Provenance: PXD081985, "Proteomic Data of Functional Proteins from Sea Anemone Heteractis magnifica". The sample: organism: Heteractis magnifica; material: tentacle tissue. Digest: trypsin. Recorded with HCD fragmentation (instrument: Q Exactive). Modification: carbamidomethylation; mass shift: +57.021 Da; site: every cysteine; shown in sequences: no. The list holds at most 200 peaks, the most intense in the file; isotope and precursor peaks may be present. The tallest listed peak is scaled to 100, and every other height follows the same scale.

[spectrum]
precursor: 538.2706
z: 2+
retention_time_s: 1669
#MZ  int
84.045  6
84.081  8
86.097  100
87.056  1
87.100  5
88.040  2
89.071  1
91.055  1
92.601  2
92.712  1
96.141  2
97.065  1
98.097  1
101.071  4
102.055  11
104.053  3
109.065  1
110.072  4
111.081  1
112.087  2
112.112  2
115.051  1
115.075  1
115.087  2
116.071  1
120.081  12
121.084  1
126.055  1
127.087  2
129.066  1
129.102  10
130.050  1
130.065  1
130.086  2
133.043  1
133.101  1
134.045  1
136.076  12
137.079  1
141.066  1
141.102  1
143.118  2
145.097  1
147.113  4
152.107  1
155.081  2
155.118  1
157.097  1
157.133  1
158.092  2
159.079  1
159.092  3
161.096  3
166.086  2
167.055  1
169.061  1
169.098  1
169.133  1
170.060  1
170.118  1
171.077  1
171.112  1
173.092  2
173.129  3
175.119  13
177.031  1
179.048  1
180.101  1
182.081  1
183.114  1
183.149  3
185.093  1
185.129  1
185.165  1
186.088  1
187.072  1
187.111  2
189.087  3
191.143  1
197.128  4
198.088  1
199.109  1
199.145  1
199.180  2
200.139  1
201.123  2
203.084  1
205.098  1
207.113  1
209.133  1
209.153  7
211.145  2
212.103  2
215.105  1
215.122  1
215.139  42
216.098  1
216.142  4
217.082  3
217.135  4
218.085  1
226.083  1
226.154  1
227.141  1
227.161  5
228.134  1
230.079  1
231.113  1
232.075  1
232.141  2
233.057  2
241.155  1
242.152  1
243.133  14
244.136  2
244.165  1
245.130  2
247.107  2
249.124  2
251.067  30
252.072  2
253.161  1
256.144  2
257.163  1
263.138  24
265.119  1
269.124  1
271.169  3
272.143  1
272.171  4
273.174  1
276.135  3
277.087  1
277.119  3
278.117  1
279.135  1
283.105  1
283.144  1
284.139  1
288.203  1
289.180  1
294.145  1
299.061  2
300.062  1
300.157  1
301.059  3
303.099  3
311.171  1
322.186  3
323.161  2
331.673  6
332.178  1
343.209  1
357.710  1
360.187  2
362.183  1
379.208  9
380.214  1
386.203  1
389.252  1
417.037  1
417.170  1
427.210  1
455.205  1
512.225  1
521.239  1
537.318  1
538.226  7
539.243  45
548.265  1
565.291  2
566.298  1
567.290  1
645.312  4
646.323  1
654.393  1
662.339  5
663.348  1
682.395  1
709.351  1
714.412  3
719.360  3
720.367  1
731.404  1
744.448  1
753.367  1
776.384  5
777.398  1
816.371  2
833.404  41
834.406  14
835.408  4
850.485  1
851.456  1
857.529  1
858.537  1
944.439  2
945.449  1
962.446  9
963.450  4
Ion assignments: 175.119 [y1 +R] | 322.186 [y2 +F] | 379.208 [y3 +G] | 565.291 [y4 +W] | 662.339 [y5 +P] | 331.673 [y5^2] | 719.360 [y6 +G] | 360.187 [y6^2] | 776.384 [y7 +G] | 833.404 [y8 +G] | 962.446 [y9 +E] | 243.133 [b2 +LE] | 300.157 [b3 +G] | 158.092 [y1-NH3] | 362.183 [y3-NH3] | 548.265 [y4-NH3] | 645.312 [y5-NH3] | 323.161 [y5-NH3^2] | 816.371 [y8-NH3] | 944.439 [y9-H2O] | 215.139 [a2] | 87.056 [int. GG-CO] | 115.051 [int. GG] | 127.087 [int. GP-CO] | 155.081 [int. GP] | 169.061 [int. EG-H2O] | 187.072 [int. EG] | 205.098 [int. GF] | 212.103 [int. GGP] | 256.144 [int. PW-CO] | 269.124 [int. GGGP] | 284.139 [int. PW] | 84.045 [imm. E-H2O] | 86.097 [imm. L/I] | 102.055 [imm. E] | 112.087 [imm. R-NH3] | 120.081 [imm. F] | 159.092 [imm. W] | 87.100 [imm. L/I 13C] | 121.084 [imm. F 13C] | 216.142 [a2 13C] | 244.136 [b2 13C] | 332.178 [y5^2 13C] | 380.214 [y3 13C] | 566.298 [y4 13C] | 663.348 [y5 13C] | 720.367 [y6 13C] | 834.406 [y8 13C] | 835.408 [y8 13C2] | 945.449 [y9-H2O 13C] | 963.450 [y9 13C]
Match: LEGGGPWGFR (prob. 0.99)
Modified residues: none | Elemental formula: C50H70N14O13 | Precursor mass error: +1.8 ppm | Share of listed intensity explained: 51% | Bonds covered: 9 of 9 | Precursor neutral mass: 1074.527 Da | Residues whose order the peaks leave open: none